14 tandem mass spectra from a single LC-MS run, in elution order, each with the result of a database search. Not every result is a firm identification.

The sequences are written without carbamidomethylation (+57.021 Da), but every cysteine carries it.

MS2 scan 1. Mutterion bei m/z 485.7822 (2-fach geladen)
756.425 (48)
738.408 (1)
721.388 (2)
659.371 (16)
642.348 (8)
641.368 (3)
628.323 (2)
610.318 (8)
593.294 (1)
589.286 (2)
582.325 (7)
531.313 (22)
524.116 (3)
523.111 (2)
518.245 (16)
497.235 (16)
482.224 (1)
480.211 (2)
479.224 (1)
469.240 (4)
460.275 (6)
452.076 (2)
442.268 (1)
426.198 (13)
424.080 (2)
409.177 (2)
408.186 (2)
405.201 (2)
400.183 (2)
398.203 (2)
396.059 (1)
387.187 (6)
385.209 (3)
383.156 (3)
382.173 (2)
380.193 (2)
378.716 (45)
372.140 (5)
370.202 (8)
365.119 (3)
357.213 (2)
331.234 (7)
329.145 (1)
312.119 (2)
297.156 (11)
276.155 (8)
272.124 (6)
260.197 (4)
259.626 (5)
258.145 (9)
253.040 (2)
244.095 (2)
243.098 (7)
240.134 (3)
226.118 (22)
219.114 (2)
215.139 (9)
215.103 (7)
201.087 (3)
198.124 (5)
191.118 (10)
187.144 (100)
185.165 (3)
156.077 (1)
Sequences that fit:
1. TIPQAEALK - secure, 99%
Intensity explained: 72%
Protein: Adenylate kinase (adk, Q9HXV4)
Residues the ladder does not order: T1-I2, L8-K9
Peak labels:
- 187.14: a2
- 756.43: y7
- 378.72: y7^2
- 226.12: internal PQ
- 531.31: y5
- 659.37: y6
- 497.24: internal PQAEA
- 426.20: internal PQAE
- 297.16: internal PQA
- 215.14: b2
- 370.20: y7-NH3^2
- 642.35: y6-NH3
- 610.32: internal PQAEAL
- 331.23: y3
- 272.12: internal AEA
- 460.28: y4
- 198.12: internal PQ-CO
- 260.20: y2
- 201.09: internal AE
- 385.21: internal AEAL
- 400.18: internal QAEA
- 329.15: internal QAE
- 738.41: y7-H2O
- 442.27: y4-H2O

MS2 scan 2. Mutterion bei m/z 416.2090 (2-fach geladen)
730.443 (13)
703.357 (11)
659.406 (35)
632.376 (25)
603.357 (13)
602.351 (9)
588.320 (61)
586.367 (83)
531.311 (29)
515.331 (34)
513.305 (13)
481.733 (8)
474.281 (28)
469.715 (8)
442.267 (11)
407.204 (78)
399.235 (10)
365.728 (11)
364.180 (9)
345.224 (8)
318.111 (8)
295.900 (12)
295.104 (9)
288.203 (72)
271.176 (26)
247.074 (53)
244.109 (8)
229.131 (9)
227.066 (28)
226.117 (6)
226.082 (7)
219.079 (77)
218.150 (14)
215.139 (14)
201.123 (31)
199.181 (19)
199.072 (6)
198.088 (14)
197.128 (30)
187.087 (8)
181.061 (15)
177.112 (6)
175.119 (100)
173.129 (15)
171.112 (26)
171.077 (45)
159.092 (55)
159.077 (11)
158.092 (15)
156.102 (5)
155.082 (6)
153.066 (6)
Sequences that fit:
1. QDGGWLR - secure, 99%
Intensity explained: 41%
Protein: Pyridoxine/pyridoxamine 5'-phosphate oxidase (pdxH, Q9I4S5)
Residues the ladder does not order: none
Peak labels:
- 175.12: y1
- 407.20: prec-H2O^2
- 288.20: y2
- 588.32: y5
- 159.09: imm(W)
- 531.31: y4
- 227.07: b2-NH3
- 474.28: y3
- 271.18: y2-NH3
- 158.09: y1-NH3
- 703.36: y6
- 244.11: internal GW
- 226.08: b2-H2O
Probably co-isolated: DMAVAGLR, 2+, precursor 416.72. Ions: b2 247.07, b3 318.11, y3 345.22, y5 515.33, y6 586.37

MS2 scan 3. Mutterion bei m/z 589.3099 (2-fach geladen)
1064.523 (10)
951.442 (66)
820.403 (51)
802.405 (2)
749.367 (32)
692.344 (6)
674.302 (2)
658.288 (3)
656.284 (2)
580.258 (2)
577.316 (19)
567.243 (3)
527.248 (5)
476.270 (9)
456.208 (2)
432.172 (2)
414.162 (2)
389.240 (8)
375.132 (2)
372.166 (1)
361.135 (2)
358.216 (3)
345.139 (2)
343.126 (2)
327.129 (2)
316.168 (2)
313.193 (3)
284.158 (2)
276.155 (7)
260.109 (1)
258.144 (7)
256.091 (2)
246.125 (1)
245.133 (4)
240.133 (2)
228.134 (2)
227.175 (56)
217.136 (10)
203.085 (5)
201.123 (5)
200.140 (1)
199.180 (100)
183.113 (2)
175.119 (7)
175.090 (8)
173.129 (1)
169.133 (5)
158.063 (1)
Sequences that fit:
1. LLMAGDTSLEK - secure, 99%
Intensity explained: 88%
Protein: Inactive transglutaminase fused to 7 transmembrane helices (PA1767, Q9I2X2)
Residues the ladder does not order: E10-K11
Peak labels:
- 199.18: a2
- 951.44: y9
- 227.18: b2
- 820.40: y8
- 749.37: y7
- 577.32: y5
- 1064.52: y10
- 217.14: internal LM-CO
- 476.27: y4
- 175.09: internal MA-CO
- 389.24: y3
- 276.16: y2
- 258.14: y2-H2O
- 692.34: y6
- 201.12: internal SL
- 203.09: internal MA
- 245.13: internal LM
- 358.22: b3
- 345.14: internal AGDT
- 375.13: internal MAGD
- 183.11: internal SL-H2O
- 316.17: internal LMA
- 361.14: internal GDTS
- 173.13: internal SL-CO

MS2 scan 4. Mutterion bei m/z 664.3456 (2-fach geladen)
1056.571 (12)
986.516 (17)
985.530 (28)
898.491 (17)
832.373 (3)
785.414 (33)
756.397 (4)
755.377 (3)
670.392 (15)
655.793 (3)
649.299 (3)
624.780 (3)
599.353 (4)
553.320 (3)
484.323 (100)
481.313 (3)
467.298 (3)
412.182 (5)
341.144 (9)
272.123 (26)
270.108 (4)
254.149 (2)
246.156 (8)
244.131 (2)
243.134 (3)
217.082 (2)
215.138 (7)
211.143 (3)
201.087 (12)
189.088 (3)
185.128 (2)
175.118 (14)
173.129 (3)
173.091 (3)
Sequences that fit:
1. AAEASIDADPLVR - secure, 99%
Intensity explained: 77%
Protein: DNA polymerase III subunit gamma/tau (dnaX, Q9I3I1)
Residues the ladder does not order: A1-E3, P10-V12
Peak labels:
- 484.32: y4
- 785.41: y7
- 985.53: y9
- 272.12: b3
- 898.49: y8
- 670.39: y6
- 175.12: y1
- 201.09: internal AE
- 1056.57: y10
- 412.18: b5-H2O
- 599.35: y5
- 173.09: internal AE-CO
- 467.30: y4-NH3
- 211.14: internal PL
- 244.13: a3

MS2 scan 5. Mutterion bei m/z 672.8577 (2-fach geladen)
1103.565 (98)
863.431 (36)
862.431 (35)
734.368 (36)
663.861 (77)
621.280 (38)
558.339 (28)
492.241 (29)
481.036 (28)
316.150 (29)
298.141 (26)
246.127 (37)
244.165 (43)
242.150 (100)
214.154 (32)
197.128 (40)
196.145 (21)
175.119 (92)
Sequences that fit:
1. QLLQQLESTER - secure, 99%
Intensity explained: 70%
Protein: Probable transcriptional regulator (PA1759, Q9I2Y0)
Residues the ladder does not order: Q1-L2, L3-Q4, S8-E10
Peak labels:
- 242.15: b2
- 1103.57: y9
- 175.12: y1
- 663.86: prec-H2O^2
- 621.28: y5
- 734.37: y6
- 863.43: y7 M+1
- 862.43: y7
- 214.15: a2
- 492.24: y4

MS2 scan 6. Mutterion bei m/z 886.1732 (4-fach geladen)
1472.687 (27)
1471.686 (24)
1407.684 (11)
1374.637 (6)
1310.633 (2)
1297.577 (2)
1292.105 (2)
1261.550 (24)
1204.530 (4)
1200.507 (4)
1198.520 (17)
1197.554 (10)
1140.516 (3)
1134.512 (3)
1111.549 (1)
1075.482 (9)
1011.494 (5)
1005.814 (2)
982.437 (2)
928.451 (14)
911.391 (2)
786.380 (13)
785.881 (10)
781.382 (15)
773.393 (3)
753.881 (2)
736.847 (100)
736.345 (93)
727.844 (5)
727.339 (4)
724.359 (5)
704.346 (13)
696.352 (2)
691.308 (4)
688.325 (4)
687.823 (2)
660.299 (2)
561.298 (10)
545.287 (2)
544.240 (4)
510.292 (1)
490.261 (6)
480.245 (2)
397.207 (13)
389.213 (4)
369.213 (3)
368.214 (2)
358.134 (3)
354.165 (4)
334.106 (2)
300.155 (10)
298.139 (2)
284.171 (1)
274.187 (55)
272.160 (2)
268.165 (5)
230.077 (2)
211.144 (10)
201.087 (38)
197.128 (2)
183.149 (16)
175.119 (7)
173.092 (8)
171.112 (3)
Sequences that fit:
1. AVNDQYGIVNGHVETVHSYTNDQNLIDNFHK - uncertain, 60%
Peak labels:
- 1197.55: y20-NH3^2
- 691.31: b6
- 171.11: b2
- 773.39: y6
- 660.30: y5
- 545.29: y4
- 284.17: y2
- 1111.55: y9-NH3
Probably co-isolated: AEVPLGEM(+15.99)FGYATDVR, 2+, precursor 885.92. Ions: y1 175.12, b2 201.09, y2 274.19, b3 300.16, y3 389.21, b4 397.21, y4 490.26, b5 510.29, y5 561.30, b7 696.35, y6 724.36, y7 781.38, y8 928.45, y9 1075.48, y10 1204.53, y11 1261.55, y12 1374.64, y13 1471.69

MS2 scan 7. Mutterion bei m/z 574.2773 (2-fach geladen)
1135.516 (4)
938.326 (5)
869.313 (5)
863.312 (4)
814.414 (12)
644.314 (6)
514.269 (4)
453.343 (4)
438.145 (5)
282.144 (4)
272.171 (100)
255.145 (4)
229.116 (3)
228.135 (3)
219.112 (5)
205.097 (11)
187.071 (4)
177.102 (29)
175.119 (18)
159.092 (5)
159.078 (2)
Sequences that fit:
1. GFEGIAWDPR - secure, 99%
Intensity explained: 81%
Protein: DNA-binding protein (PA0319, Q9I6H2)
Residues the ladder does not order: G1-F2, G4-I5, A6-D8
Peak labels:
- 272.17: y2
- 177.10: a2
- 175.12: y1
- 814.41: y7
- 205.10: b2
- 644.31: y5
- 159.09: imm(W)
- 187.07: internal EG
- 255.15: y2-NH3
- 159.08: internal EG-CO

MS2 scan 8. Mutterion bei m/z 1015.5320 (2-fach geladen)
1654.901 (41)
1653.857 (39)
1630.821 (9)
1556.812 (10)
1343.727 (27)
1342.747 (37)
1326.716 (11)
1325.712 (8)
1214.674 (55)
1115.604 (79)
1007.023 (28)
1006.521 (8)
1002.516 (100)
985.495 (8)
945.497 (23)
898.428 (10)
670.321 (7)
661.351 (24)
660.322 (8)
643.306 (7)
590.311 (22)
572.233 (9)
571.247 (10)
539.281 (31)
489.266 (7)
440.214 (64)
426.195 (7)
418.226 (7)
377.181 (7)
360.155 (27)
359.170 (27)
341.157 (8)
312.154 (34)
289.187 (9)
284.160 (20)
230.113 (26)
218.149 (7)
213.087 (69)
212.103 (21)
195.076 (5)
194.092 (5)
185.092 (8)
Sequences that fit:
1. QTFPDVQVIGGNIATAEAAK - secure, 99%
Intensity explained: 85%
Protein: Inosine-5'-monophosphate dehydrogenase (guaB, Q9HXM5)
Residues the ladder does not order: Q1-T2, D5-V6, G11-I13, A19-K20
Peak labels:
- 1002.52: y11
- 1115.60: y12
- 213.09: b2-NH3
- 440.21: internal PDVQ
- 1214.67: y13
- 1653.86: y17
- 1342.75: y14
- 312.15: internal PDV
- 539.28: internal PDVQV
- 1007.02: prec-NH3^2
- 359.17: b3-H2O
- 360.16: b3-NH3
- 230.11: b2
- 661.35: y7
- 945.50: y10
- 590.31: y6
- 212.10: b2-H2O
- 1326.72: y14-NH3 M+1
- 571.25: b5-H2O
- 898.43: b8-NH3
- 1556.81: y16
- 289.19: y3
- 572.23: b5-NH3
- 1006.52: prec-H2O^2
- 1325.71: y14-NH3
- 985.50: y11-NH3
- 418.23: y4
- 377.18: b3
- 218.15: y2
- 489.27: y5
- 670.32: b6-H2O

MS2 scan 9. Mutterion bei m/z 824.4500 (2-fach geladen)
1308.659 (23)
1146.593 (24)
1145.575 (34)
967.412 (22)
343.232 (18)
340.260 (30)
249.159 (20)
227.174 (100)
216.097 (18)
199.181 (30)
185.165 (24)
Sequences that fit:
1. LILYGAEQGLLDASGK - uncertain, 60%
Peak labels:
- 227.17: b2
- 1145.58: y12
- 199.18: a2
- 340.26: b3
- 1308.66: y13
- 216.10: internal ASG

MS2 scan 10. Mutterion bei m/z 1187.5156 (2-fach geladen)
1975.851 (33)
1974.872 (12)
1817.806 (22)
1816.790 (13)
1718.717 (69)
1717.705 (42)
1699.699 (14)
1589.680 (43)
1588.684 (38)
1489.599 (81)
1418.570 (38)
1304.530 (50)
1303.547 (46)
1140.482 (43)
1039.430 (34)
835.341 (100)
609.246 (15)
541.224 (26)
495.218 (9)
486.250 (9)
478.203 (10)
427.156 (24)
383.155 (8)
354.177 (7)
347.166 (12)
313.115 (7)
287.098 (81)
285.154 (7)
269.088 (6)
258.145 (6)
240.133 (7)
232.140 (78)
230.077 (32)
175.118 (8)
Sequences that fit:
1. DNGISAVEVADYTGFPEMMDGR - secure, 99%
Intensity explained: 87%
Protein: Bifunctional purine biosynthesis protein PurH (purH, Q9HUV9)
Residues the ladder does not order: D1-N2, S5-A6, G14-F15, P16-E17
Peak labels:
- 835.34: y7
- 1489.60: y13
- 287.10: b3
- 232.14: y2
- 1718.72: y15 M+1
- 1303.55: y11
- 1589.68: y14 M+1
- 1140.48: y10
- 1717.71: y15
- 1418.57: y12
- 1588.68: y14
- 1039.43: y9
- 230.08: b2
- 541.22: b6-NH3
- 1817.81: y16 M+1
- 609.25: y5
- 1699.70: y15-H2O
- 1816.79: y16
- 347.17: y3
- 1974.87: y18
- 478.20: y4
- 175.12: y1
- 383.16: b4-NH3
- 240.13: internal GIS-H2O
- 285.15: internal NGI
- 269.09: b3-H2O
- 258.15: internal GIS

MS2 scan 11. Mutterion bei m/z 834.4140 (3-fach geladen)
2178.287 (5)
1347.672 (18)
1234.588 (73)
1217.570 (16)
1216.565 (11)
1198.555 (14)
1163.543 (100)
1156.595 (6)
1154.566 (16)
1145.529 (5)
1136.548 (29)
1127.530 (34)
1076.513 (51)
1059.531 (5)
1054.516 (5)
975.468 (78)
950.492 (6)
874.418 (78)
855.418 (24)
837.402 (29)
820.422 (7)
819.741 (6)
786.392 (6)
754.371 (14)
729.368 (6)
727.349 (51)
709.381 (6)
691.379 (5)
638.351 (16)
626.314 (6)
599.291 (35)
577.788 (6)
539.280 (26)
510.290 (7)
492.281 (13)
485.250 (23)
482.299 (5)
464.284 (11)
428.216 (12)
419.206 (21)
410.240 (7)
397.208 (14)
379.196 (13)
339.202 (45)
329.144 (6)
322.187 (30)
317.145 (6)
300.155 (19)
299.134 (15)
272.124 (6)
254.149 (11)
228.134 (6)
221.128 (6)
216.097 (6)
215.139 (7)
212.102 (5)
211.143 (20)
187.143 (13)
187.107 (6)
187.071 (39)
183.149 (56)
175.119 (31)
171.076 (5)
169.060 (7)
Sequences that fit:
1. EGLPIQAESQTLASTTFQNYFR - secure, 99%
Intensity explained: 79%
Protein: Protein translocase subunit SecA (secA, Q9LCT3)
Residues the ladder does not order: E1-G2, E8-T11
Peak labels:
- 1163.54: y9
- 975.47: y7
- 874.42: y6
- 1234.59: y10
- 183.15: internal LP-CO
- 727.35: y5
- 1076.51: y8
- 339.20: internal PIQ
- 187.07: b2
- 599.29: y4
- 175.12: y1
- 322.19: y2
- 1136.55: b11-H2O
- 539.28: internal PIQAE
- 485.25: y3
- 211.14: internal LP
- 300.16: b3
- 1347.67: y11
- 1154.57: b11
- 638.35: b6
- 299.13: internal SQT-H2O
- 397.21: b4
- 187.14: internal TL-CO
- 492.28: b5-H2O
- 379.20: b4-H2O
- 1216.57: y10-H2O
- 215.14: internal TL
- 169.06: b2-H2O
- 410.24: internal PIQA
- 510.29: b5
- 820.42: b8-H2O
- 626.31: internal PIQAES
- 216.10: internal SQ
- 317.15: internal SQT
- 709.38: b7
- 329.14: internal QAE
- 482.30: a5
- 1145.53: y9-H2O
- 691.38: b7-H2O

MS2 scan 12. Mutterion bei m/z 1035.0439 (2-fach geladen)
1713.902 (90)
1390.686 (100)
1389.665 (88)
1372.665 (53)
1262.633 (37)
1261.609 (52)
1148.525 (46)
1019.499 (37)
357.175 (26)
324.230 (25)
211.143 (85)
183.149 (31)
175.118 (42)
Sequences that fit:
1. LDQPLIQLESDVEEATLR - probable, 90%
Intensity explained: 65%
Protein: Probable Resistance-Nodulation-Cell Division (RND) efflux membrane fusion protein (PA4374, Q9HW28)
Residues the ladder does not order: L1-Q3, P4-I6, S10-L17
Peak labels:
- 1389.67: y12
- 211.14: internal PL
- 1372.67: y12-NH3
- 1261.61: y11
- 1148.53: y10
- 175.12: y1
- 1019.50: y9
- 183.15: internal PL-CO
- 357.18: b3

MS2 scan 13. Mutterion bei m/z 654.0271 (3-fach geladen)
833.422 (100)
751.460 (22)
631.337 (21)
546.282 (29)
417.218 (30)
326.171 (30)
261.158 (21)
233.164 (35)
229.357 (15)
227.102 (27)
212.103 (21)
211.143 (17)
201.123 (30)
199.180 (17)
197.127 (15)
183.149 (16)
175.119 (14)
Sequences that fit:
1. FIPEVLPLFAPNVNSFR - probable, 90%
Intensity explained: 72%
Protein: Probable glutamine synthetase (spuB, Q9I6J3)
Residues the ladder does not order: F1-I2, P3-L6, P7-A10, P11-F16
Peak labels:
- 833.42: y7
- 233.16: a2
- 417.22: y7^2
- 326.17: internal PEV
- 227.10: internal PE
- 631.34: y11^2
- 212.10: internal PN
- 261.16: b2
- 211.14: internal IP
- 183.15: internal IP-CO
- 175.12: y1

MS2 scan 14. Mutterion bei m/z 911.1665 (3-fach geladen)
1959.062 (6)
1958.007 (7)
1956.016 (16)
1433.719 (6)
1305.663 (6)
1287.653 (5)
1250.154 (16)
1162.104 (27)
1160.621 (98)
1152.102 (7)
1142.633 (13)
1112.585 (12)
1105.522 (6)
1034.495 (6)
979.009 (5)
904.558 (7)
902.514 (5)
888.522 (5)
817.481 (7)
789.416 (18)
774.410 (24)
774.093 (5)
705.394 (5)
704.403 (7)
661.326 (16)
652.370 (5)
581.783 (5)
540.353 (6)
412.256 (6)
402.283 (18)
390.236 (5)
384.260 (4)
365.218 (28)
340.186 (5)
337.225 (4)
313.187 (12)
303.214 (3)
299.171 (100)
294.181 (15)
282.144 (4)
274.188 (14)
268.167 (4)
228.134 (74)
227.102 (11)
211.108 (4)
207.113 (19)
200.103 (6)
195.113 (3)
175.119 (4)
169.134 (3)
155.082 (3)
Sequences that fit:
1. VQALPPVAPELLAQAAEMLGNTDVRK - probable, 90%
Intensity explained: 64%
Protein: Ribonuclease R (rnr, Q9HUM7)
Residues the ladder does not order: V1-Q2, P5-A8, P9-M18, G20-D23, R25-K26
Peak labels:
- 299.17: b3
- 1160.62: y22^2
- 228.13: b2
- 365.22: internal PPVA
- 789.42: y7
- 402.28: y3
- 1956.02: y18
- 294.18: internal PPV
- 313.19: internal QAL
- 227.10: internal PE
- 1152.10: y22-NH3^2
- 200.10: internal QA
- 412.26: b4
- 902.51: y8
- 652.37: internal PELLAQ
- 340.19: internal PEL
- 282.14: b3-NH3
- 268.17: internal PVA
- 211.11: b2-NH3
- 384.26: a4
- 303.21: y2
- 195.11: internal PP

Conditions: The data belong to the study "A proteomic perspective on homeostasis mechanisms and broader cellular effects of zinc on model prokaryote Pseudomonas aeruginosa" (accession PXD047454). The sample was obtained from Pseudomonas aeruginosa PAO1. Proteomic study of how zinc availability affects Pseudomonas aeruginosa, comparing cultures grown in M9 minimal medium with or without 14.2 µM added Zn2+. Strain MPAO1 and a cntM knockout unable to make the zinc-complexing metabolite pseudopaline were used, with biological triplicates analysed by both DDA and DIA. The sample: material: cells; medium: M9 minimal medium; time: 16 h (mid-log phase). Proteins were proteolysed with trypsin. Mass spectrometer: Q Exactive.